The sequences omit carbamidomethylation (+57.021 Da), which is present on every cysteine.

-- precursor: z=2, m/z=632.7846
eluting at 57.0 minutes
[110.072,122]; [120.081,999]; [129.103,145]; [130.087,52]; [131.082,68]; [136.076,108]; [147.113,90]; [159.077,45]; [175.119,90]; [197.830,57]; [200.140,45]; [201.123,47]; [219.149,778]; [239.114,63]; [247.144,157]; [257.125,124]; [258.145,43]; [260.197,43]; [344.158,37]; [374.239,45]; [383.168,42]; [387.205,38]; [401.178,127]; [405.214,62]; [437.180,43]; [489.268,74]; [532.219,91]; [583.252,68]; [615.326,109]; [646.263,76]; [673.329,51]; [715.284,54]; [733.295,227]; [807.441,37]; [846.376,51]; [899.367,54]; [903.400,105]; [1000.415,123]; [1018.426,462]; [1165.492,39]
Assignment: VFN(deam)GLSNMGSHT
Estimated probability: 99%
Not ruled out: -
Chemical formula: C53H81N15O19S
Precursor error: -0.6 ppm
Organism: Homo sapiens
Precursor neutral mass: 1263.555 Da
What each peak is: 120.08 imm(F); 219.15 a2+; 1018.43 y10+; 733.30 y7+; 247.14 b2+; 401.18 y4+; 257.13 y2+; 1000.42 y10-H2O+; 110.07 imm(H); 903.40 y9+; 532.22 y5+; 646.26 y6+; 583.25 y11++; 239.11 y2-H2O+; 715.28 y7-H2O+; 846.38 y8+; 201.12 internal LS; 258.15 internal GLS; 383.17 y4-H2O+; 1165.49 y11+; 344.16 y3+

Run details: This sample is of Homo sapiens origin. Sample conditions: material: saliva; clinical group: healthy; fraction: 3. Precursor fragmentation: HCD.